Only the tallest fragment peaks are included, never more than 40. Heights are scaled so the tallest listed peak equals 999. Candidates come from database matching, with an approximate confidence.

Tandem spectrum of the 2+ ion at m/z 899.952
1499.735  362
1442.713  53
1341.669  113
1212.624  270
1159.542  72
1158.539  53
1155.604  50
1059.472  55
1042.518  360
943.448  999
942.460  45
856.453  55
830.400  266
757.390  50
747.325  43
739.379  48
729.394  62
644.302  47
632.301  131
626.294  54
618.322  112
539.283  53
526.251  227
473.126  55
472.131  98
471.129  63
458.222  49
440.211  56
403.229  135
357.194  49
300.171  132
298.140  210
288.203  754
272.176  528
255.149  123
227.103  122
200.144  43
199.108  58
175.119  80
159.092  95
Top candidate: WIGTEGIVPVDNDN(deam)LR
ID confidence: 0.99
PTMs: deamidation on N14; Calculated mass: 1797.8897 Da; Protein: Sll1762 protein (sll1762, P73643); Protein's organism: Synechocystis sp.; Precursor neutral mass: 1797.889 Da; Order not shown by the fragments: W1-I2, P9-V10, N12-D13
Fragment assignments:
y1 175.12
y2 288.20
y3 403.23
y5 632.30
y6 747.33
y8 943.45
y9 1042.52
y10 1155.60
y11 1212.62
y12 1341.67
y13 1442.71
y14 1499.74
b2 300.17
b3 357.19
b6 644.30
b7 757.39
b8 856.45
b6-H2O 626.29
b7-H2O 739.38
a2 272.18
a7 729.39
imm(W) 159.09

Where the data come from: Sample organism: Synechocystis sp. PCC 6803 substr. GT-I. Digestion enzyme: trypsin. MS2 spectra: HCD, acquired on Q Exactive HF.